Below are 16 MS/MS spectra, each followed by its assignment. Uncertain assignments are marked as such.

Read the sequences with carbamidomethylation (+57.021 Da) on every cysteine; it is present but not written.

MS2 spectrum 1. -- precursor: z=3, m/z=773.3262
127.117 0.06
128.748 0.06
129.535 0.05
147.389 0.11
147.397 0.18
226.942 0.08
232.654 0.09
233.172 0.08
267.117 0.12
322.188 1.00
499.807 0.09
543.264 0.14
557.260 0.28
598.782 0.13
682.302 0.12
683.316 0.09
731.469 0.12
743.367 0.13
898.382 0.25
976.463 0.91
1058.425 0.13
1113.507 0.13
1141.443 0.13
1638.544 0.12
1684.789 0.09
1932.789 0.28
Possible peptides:
1. MYDRPLAEHM(+15.99)CSETSGDFR - 90%
Formula: C95H144N28O34S3; Error: +0.3 ppm
Fragment ions: 322.188 y2 +FR, 898.382 y8, 1058.425 y9 +C, 976.463 b8, 1113.507 b9 +H, 557.260 b9^2+, 1932.789 b17-CH4SO, 267.117 a2

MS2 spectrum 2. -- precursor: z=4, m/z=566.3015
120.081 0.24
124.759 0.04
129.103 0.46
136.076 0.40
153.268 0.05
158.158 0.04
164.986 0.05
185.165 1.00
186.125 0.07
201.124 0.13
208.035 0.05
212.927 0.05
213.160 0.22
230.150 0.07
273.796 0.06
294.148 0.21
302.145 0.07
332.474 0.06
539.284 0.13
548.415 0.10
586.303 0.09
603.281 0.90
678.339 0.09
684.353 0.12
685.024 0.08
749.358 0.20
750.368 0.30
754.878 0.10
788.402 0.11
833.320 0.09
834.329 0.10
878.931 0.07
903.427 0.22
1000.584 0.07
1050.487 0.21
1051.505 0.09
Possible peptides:
1. LVENGIKPVYVFDGKPPDM(+15.99)K - 90%
Formula: C104H164N24O30S; Error: +0.1 ppm
Fragment ions: 294.148 y2 +M(+15.99)K, 603.281 y5 +PPD, 302.145 y5^2+, 788.402 y7 +GK, 903.427 y8 +D, 1050.487 y9 +F, 754.878 y13^2+, 213.160 b2 +LV, 129.103 y1-H2O, 230.150 y2-CH4SO, 539.284 y5-CH4SO, 185.165 a2, 186.125 int(GK), 120.081 imm(F), 136.076 imm(Y)

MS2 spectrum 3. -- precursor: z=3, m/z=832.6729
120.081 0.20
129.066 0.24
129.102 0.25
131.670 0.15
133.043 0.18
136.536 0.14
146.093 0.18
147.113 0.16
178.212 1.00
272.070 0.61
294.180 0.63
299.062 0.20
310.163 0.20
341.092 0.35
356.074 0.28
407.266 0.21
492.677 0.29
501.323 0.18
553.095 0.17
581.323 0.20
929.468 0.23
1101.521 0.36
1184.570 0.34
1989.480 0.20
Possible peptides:
1. QCCNSTGGHM(+15.99)VM(+15.99)GDSFNSSLFK - 90%
Formula: C100H154N30O37S4; Error: -0.2 ppm
Fragment ions: 147.113 y1 +K, 294.180 y2 +F, 407.266 y3 +L, 581.323 y5 +SS, 929.468 y8 +SFN, 1101.521 y10 +GD, 129.102 y1-H2O, 272.070 b2-NH3, 492.677 b9-H2O^2+, 120.081 imm(F), 133.043 imm(C(cam))

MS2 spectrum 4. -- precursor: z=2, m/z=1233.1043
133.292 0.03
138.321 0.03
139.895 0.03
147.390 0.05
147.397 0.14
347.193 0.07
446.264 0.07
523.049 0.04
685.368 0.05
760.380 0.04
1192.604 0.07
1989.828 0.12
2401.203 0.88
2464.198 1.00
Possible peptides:
1. VKADRDEASPYAAM(+15.99)LAAQDVAEK - 60%
2. something else - 40%
Fragment ions: 347.193 y3 +AEK, 446.264 y4 +V, 760.380 y7 +AQD, 685.368 b6

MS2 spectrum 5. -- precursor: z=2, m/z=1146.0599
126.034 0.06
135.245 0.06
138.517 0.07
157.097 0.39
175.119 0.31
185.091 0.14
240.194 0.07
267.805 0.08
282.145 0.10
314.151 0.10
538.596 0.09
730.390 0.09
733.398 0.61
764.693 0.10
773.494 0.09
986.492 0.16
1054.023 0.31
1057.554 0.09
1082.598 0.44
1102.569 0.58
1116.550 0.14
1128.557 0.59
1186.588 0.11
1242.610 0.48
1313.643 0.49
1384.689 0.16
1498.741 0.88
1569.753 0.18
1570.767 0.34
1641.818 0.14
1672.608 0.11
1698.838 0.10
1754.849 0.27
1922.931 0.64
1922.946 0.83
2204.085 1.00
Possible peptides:
1. SPPSPAGGAAGGAAGGAAGAGAGGAAEAVR - 99%
Formula: C93H151N33O35; Error: +0.1 ppm
Fragment ions: 175.119 y1 +R, 730.390 y8, 986.492 y12, 1057.554 y13 +A, 1128.557 y14 +A, 1242.610 y16 +GG, 1313.643 y17 +A, 1384.689 y18 +A, 1498.741 y20 +GG, 1569.753 y21 +A, 1754.849 y24 +GGA, 1922.946 y26 +PA, 1054.023 y28^2+ +PS, 2204.085 y29 +P, 185.091 b2 +SP, 282.145 b3 +P, 157.097 a2, 1570.767 y21 isotope

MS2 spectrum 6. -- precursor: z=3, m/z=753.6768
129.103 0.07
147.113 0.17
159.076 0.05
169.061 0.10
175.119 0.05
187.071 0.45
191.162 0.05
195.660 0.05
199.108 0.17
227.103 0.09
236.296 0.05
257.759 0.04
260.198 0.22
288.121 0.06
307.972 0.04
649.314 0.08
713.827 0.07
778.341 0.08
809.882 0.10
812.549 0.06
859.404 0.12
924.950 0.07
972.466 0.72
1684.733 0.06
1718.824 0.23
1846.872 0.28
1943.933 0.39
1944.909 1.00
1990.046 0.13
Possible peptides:
1. (+42.01)-SGEPEVTRTPEEEEEEEIK - 90%
Formula: C93H147N23O42; Error: +0.5 ppm
Fragment ions: 147.113 y1 +K, 260.198 y2 +I, 809.882 y13^2+, 859.404 y14^2+ +V, 1846.872 y15 +E, 1943.933 y16 +P, 972.466 y16^2+, 187.071 b2 +(+42.01)-SG, 129.103 y1-H2O, 169.061 b2-H2O, 159.076 a2, 288.121 a3, 199.108 int(TP), 227.103 int(EP)

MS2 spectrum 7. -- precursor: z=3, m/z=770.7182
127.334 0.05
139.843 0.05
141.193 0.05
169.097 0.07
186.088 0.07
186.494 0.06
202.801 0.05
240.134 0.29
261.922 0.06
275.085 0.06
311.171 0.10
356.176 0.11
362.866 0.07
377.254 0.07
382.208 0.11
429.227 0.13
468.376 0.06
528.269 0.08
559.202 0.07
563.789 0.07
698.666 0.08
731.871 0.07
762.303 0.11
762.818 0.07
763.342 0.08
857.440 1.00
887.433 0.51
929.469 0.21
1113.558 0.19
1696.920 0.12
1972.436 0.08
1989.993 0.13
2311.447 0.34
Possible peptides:
1. LSSM(+15.99)PVGGAAPAAAGGAAPAAAAAEEK - 60%
2. something else - 40%
Fragment ions: 857.440 y9, 429.227 y9^2+, 1113.558 y13, 887.433 b10, 929.469 y23-H2O^2+, 169.097 int(AP), 186.088 int(GGA), 240.134 int(AAP), 311.171 int(PVGG), 382.208 int(PVGGA)

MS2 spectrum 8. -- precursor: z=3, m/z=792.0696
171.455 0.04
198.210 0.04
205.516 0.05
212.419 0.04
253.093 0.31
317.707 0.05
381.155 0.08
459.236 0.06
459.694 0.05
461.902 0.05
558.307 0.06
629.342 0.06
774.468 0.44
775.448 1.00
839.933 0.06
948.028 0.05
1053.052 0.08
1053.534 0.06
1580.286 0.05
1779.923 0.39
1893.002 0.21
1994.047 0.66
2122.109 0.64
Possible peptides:
1. DHQTLTVQEMPERAPAGQLPR - 90%
Formula: C100H164N32O33S; Error: +0.4 ppm
Fragment ions: 839.933 y15^2+, 1779.923 y16 +T, 1893.002 y17 +L, 1994.047 y18 +T, 2122.109 y19 +Q, 253.093 b2 +DH, 381.155 b3 +Q, 1053.052 y19-NH3^2+

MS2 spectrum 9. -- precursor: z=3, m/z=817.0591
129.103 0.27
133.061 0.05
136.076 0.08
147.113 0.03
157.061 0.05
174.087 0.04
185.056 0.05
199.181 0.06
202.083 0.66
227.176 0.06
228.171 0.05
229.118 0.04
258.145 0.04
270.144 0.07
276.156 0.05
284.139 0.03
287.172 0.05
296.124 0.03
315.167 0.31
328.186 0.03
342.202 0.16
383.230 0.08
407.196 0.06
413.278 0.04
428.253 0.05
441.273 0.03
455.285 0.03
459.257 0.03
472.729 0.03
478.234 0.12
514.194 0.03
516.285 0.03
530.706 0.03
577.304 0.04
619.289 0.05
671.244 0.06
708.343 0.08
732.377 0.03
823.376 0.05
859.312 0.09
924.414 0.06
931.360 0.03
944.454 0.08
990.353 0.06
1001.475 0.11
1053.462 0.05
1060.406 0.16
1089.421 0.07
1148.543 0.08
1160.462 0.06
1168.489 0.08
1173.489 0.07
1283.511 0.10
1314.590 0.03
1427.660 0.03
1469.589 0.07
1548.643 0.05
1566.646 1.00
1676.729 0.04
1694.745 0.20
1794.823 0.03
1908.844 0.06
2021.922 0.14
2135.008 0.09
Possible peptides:
1. SNIILDVKPWDDETDMVAMEK - 99%
Formula: C106H169N25O37S2; Error: +0.1 ppm
Fragment ions: 147.113 y1 +K, 276.156 y2 +E, 407.196 y3 +M, 478.234 y4 +A, 577.304 y5 +V, 708.343 y6 +M, 823.376 y7 +D, 924.414 y8 +T, 1053.462 y9 +E, 1168.489 y10 +D, 1283.511 y11 +D, 1469.589 y12 +W, 1566.646 y13 +P, 1694.745 y14 +K, 1908.844 y16 +DV, 2021.922 y17 +L, 2135.008 y18 +I, 202.083 b2 +SN, 315.167 b3 +I, 428.253 b4 +I, 129.103 y1-H2O, 258.145 y2-H2O, 1548.643 y13-H2O, 1676.729 y14-H2O, 185.056 b2-NH3, 174.087 a2, 287.172 a3, 199.181 int(II-CO), 227.176 int(II), 228.171 int(VK), 229.118 int(LD), 284.139 int(PW), 328.186 int(LDV), 342.202 int(ILD), 441.273 int(ILDV), 455.285 int(IILD), 514.194 int(PWDD)

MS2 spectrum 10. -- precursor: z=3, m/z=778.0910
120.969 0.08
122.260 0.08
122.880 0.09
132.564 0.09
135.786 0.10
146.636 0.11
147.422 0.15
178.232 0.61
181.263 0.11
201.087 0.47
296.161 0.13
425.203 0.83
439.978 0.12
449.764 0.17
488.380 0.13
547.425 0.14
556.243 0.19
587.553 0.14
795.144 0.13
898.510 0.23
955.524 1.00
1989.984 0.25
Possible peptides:
1. (-17.03)-QIAEMLPGILSQLGPEGLNQLK - 60%
2. something else - 40%
Fragment ions: 898.510 y8, 955.524 y9 +G, 296.161 b3 +(-17.03)-QIA, 425.203 b4 +E, 556.243 b5 +M, 201.087 int(AE)

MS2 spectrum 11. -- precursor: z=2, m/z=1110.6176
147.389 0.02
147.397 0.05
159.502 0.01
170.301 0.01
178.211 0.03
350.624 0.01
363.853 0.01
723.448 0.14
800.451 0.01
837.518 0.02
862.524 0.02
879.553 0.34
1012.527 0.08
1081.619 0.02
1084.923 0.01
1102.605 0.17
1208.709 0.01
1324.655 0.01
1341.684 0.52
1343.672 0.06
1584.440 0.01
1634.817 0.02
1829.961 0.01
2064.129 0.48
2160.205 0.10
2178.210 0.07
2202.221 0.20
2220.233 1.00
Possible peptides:
1. IIMATNRPDTLDPALLRPGR - 60%
2. something else - 40%
Fragment ions: 879.553 y8, 1208.709 y11 +TLD, 800.451 b7, 1012.527 b9 +PD, 1341.684 b12 +TLD, 862.524 y8-NH3, 1324.655 b12-NH3, 2220.233 parent

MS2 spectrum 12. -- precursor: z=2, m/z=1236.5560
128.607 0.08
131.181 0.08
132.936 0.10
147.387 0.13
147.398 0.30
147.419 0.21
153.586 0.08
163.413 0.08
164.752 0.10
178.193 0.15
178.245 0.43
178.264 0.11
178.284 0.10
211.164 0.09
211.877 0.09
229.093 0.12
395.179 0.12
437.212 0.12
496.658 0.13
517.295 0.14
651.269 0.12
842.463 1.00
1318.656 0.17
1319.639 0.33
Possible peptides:
1. GGNYCVLQM(+15.99)DPSYEPDLLEQK - 60%
2. something else - 40%
Fragment ions: 517.295 y4, 842.463 y7 +PDL, 1318.656 y11, 229.093 b3 +GGN

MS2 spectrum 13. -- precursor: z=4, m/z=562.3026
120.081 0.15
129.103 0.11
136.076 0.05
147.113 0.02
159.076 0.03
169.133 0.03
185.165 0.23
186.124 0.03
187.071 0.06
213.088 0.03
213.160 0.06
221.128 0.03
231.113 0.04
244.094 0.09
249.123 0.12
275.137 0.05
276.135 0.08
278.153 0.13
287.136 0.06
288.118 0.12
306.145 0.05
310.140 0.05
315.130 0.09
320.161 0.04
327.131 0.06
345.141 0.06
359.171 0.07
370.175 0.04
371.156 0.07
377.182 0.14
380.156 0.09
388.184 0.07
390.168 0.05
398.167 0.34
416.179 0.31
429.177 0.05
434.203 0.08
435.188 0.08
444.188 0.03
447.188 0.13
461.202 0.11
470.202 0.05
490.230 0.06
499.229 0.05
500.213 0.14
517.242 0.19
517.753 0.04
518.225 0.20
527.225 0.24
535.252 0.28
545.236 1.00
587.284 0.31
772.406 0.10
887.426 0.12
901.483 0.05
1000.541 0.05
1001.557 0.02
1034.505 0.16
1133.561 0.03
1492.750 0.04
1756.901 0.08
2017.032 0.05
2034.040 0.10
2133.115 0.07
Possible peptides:
1. LVENGIKPVYVFDGKPPDMK - 99%
Formula: C104H164N24O29S; Error: -0.2 ppm
Fragment ions: 147.113 y1 +K, 278.153 y2 +M, 490.230 y4 +PD, 587.284 y5 +P, 772.406 y7 +GK, 887.426 y8 +D, 1034.505 y9 +F, 517.753 y9^2+, 1133.561 y10 +V, 1492.750 y13 +PVY, 2034.040 y18, 2133.115 y19 +V, 213.160 b2 +LV, 129.103 y1-H2O, 2017.032 y18-NH3, 185.165 a2, 310.140 int(PPD), 120.081 imm(F), 136.076 imm(Y)

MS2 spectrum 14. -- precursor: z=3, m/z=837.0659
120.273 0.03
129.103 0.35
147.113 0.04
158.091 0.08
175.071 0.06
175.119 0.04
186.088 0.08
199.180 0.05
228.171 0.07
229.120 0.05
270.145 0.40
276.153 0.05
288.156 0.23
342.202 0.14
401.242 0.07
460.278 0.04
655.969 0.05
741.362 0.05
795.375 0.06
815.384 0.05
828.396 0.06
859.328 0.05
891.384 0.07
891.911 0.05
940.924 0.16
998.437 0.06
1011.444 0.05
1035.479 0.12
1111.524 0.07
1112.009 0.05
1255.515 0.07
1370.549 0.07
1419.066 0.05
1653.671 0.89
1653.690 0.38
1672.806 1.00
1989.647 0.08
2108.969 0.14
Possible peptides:
1. SSILLDVKPWDDETDMKEMEK - 99%
Formula: C108H173N25O39S2; Error: -0.2 ppm
Fragment ions: 147.113 y1 +K, 276.153 y2 +E, 795.375 y6, 1011.444 y8 +TD, 1255.515 y10 +DE, 1370.549 y11 +D, 1653.671 y13 +PW, 891.384 y14^2+ +K, 940.924 y15^2+ +V, 998.437 y16^2+ +D, 2108.969 y17 +L, 1111.524 y18^2+ +L, 175.071 b2 +SS, 288.156 b3 +I, 401.242 b4 +L, 129.103 y1-H2O, 270.145 b3-H2O, 741.362 b13-NH3^2+, 228.171 int(VK), 229.120 int(LD), 342.202 int(LLD)

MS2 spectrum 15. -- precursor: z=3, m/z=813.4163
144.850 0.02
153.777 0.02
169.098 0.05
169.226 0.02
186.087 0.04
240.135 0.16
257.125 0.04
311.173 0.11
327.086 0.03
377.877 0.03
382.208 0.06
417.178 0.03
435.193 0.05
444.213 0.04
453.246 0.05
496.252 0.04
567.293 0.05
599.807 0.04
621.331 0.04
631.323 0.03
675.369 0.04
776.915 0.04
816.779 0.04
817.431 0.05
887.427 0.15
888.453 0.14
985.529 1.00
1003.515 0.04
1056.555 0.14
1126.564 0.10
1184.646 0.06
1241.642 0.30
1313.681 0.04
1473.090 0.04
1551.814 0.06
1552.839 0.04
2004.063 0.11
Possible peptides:
1. LSSM(+15.99)PVGGAAPAAAGGAAPAAAAAEEKK - 90%
Formula: C103H172N30O36S; Error: -0.0 ppm
Fragment ions: 675.369 y6, 817.431 y8 +AA, 985.529 y10 +PA, 1056.555 y11 +A, 1184.646 y13 +GA, 1241.642 y14 +G, 621.331 y14^2+, 1551.814 y18, 2004.063 y24, 435.193 b4, 631.323 b6 +PV, 887.427 b10, 1126.564 b13 +PAA, 417.178 b4-H2O, 169.098 int(AP), 186.087 int(GGA), 240.135 int(AAP), 257.125 int(GGAA), 311.173 int(PVGG), 382.208 int(PVGGA), 453.246 int(PVGGAA)

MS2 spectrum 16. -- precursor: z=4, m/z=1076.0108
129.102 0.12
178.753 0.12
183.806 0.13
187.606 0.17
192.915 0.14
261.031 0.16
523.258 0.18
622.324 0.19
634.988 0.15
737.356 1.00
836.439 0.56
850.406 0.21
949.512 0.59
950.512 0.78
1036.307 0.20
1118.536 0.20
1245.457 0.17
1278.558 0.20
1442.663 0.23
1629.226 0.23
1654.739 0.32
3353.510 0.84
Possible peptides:
1. HSNALVDVLPPEADSSISMLQADEKPDVQYSDIGGMDTQK - 60%
2. something else - 40%
Fragment ions: 1278.558 y23^2+, 523.258 b5, 622.324 b6 +V, 737.356 b7 +D, 836.439 b8 +V, 949.512 b9 +L, 129.102 y1-H2O

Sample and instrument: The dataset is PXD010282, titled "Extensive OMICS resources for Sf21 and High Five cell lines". Species listed for the study: Spodoptera frugiperda and Trichoplusia ni. The protease here was trypsin. Fragment peaks have been charge-reduced to 1+ wherever their charge could be determined.